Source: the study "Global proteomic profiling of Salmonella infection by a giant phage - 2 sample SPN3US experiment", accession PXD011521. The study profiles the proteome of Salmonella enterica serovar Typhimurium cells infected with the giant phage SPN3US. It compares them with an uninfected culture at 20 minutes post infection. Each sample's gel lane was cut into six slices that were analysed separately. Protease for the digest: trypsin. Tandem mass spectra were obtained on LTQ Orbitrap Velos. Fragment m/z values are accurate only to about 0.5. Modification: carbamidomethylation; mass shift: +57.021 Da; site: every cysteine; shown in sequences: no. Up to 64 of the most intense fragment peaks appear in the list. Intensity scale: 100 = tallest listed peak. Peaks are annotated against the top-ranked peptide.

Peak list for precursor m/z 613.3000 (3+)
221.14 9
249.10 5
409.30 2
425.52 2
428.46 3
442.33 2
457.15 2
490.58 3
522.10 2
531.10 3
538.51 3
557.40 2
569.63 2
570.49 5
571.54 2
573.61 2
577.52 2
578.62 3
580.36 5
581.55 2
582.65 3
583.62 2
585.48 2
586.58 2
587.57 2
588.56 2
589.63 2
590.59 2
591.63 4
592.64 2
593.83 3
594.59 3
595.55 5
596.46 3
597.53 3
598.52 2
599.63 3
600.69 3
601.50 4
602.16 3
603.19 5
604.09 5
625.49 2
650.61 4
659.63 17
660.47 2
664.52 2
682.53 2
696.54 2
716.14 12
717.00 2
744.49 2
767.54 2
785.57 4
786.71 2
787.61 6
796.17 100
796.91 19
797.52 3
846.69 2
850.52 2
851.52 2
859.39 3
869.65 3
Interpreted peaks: 221.14 is y3++, 744.49 is y6, 859.39 is y7, 425.52 is b4, 538.51 is b5, 625.49 is b6, 682.53 is b7
Likeliest peptide: TPLIISGPAEDSSEMYK (prob. 0.90)
Mods: none
Elemental formula: C80H128N18O29S
Calculated mass: 1836.8815 Da
Intensity explained: 8%
Backbone bonds with an ion: 7 of 16
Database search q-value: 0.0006
Residues the ladder does not order: T1-I4, P8-E10, S12-E14, M15-K17